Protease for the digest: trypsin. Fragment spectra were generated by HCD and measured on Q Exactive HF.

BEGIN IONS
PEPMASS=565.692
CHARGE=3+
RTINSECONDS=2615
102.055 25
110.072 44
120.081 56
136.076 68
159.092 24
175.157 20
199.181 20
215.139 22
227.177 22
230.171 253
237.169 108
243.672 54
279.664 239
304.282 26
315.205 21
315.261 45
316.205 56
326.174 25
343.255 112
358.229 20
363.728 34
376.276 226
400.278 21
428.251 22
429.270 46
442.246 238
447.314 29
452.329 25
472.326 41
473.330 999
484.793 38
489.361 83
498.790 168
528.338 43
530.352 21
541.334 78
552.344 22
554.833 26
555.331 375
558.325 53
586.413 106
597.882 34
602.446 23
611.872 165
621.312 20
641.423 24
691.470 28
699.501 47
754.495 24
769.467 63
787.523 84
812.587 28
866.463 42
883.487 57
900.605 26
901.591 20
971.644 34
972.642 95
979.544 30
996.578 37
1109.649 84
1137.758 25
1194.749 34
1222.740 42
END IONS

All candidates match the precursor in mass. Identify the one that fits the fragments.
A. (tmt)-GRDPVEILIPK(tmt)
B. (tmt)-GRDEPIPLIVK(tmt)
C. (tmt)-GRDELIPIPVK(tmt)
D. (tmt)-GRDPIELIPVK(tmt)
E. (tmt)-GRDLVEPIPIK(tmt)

A
Matches (b and y ions) = 17 for A, 4 for B, 4 for C, 4 for D and 11 for E.

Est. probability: 99%
Fragment matches: 102.055 = E immonium; 199.181 = int. IL-28; 227.177 = int. IL; 230.171 = whole tag; 237.169 = y2(2+); 279.664 = b3(2+); 326.174 = int. PVE; 376.276 = y1; 442.246 = b6(2+); 473.330 = y2; 498.790 = b7(2+); 552.344 = int. PVEIL; 555.331 = b8(2+); 558.325 = b3; 586.413 = y3; 611.872 = b9(2+); 699.501 = y4; 812.587 = y5; 866.463 = b6-17; 883.487 = b6; 979.544 = b7-17; 996.578 = b7; 1109.649 = b8; 1137.758 = y8; 1194.749 = a9; 1222.740 = b9